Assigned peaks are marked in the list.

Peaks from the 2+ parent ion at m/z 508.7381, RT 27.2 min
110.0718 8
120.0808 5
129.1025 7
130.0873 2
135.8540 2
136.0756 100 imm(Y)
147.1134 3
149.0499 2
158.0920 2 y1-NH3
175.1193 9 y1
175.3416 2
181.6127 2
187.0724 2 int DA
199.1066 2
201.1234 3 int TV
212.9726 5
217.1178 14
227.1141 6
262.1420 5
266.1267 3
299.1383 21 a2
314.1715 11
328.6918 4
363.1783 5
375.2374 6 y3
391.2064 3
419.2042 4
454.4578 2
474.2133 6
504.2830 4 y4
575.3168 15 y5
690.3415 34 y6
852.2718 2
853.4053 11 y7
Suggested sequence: YYDAETVR
Match confidence: firm, 99%
Molecular formula: C45H65N11O16
Theoretical neutral mass: 1015.4611 Da
Precursor mass error: +0.6 ppm
Intensity explained: 66%
Cleavages seen: 6 of 7
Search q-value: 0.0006
Source protein: Cysteine--tRNA ligase (cysS, Q8XCT9)
Location: 283-290

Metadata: Protease: trypsin. The mass spectrometer used for acquisition was Q Exactive HF.